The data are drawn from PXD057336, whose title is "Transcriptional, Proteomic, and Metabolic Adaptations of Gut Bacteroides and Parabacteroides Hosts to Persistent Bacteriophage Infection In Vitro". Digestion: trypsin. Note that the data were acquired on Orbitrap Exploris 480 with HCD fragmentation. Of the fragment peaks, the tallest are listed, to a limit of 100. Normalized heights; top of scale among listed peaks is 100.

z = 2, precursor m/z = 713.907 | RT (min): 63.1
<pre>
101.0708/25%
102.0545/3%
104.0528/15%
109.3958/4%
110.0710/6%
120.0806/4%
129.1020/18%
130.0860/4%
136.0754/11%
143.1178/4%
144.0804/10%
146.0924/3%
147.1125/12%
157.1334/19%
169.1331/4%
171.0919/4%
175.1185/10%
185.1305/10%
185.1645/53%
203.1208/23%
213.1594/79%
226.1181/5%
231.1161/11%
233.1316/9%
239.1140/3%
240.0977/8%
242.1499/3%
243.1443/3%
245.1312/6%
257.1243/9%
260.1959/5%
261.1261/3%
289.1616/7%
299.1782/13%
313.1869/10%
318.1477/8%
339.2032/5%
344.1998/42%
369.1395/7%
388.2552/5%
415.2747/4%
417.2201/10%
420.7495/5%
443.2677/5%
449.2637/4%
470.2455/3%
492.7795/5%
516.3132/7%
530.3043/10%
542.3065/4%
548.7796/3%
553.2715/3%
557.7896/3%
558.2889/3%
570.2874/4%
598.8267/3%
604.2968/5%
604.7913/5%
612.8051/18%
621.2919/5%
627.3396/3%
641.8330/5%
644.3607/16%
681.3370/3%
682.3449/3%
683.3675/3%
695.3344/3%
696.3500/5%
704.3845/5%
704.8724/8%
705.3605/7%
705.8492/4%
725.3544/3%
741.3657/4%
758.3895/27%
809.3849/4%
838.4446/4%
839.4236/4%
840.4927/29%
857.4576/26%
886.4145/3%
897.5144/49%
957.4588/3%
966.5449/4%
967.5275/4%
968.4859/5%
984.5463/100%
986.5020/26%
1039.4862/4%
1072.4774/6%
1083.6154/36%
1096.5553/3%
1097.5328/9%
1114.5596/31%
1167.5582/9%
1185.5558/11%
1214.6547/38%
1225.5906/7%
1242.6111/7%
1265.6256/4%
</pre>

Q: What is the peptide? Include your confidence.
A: VIMVSGPVQQQLK (99%)

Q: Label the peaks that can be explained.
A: Imm-Q at 101.0708; Imm-M at 104.0528; y1-H2O at 129.1020; y1-NH3 at 130.0860; y1 at 147.1125; a2 at 185.1645; internal-MV-CO at 203.1208; b2 at 213.1594; internal-MV at 231.1161; internal-QL at 242.1499; internal-IM at 245.1312; internal-QQ at 257.1243; y2 at 260.1959; internal-MVS at 318.1477; b3 at 344.1998; y3 at 388.2552; a4 at 415.2747; y7(2+) at 420.7495; b4 at 443.2677; y8(2+) at 449.2637; y9(2+) at 492.7795; y4 at 516.3132; b5 at 530.3043; y10(2+) at 542.3065; y11-H2O(2+) at 598.8267; y5-NH3 at 627.3396; y7 at 840.4927; y8 at 897.5144; y9-NH3 at 967.5275; y9 at 984.5463; y10 at 1083.6154; y11 at 1214.6547

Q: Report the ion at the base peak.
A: m/z 984.5463 is identified as y9, representing the last 9 residues (SGPVQQQLK), charge 1+.

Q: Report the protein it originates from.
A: Coenzyme A biosynthesis bifunctional protein CoaBC (coaBC, A0A6N2VYR2, Bacteroides intestinalis), residues 234 to 246.

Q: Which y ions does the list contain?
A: y1, y2, y3, y4, y7, y8, y9, y10 and y11.

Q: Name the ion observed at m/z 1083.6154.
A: The peak at m/z 1083.6154 is y10: the last 10 residues (VSGPVQQQLK), charge 1+.